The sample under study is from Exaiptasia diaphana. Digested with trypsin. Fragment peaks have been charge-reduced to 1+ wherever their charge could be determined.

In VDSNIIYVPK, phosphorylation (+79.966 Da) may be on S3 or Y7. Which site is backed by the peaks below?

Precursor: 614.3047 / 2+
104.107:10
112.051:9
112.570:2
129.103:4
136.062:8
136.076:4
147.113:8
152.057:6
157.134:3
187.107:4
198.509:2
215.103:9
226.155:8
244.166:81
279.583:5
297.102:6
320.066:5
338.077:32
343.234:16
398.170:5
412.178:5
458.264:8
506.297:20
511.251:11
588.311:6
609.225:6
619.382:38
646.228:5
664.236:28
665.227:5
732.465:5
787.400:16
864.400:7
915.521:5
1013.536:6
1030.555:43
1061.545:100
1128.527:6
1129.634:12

S3 is the modified position, so the peptide reads VDS(ph)NIIYVPK. Modification at S3 explains y4 at 506.297, b5 at 609.225 and y5 at 619.382; modification at Y7 does not.

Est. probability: 99%
Labelled peaks: 129.103 -> y1-18, 136.076 -> imm. Y, 147.113 -> y1, 187.107 -> a2, 215.103 -> b2, 226.155 -> y2-18, 244.166 -> y2, 343.234 -> y3, 398.170 -> b4-98, 458.264 -> y8-98(2+), 506.297 -> y4, 511.251 -> b5-98, 609.225 -> b5, 619.382 -> y5, 732.465 -> y6, 787.400 -> b7-98, 915.521 -> y8-98, 1030.555 -> y9-98, 1128.527 -> y9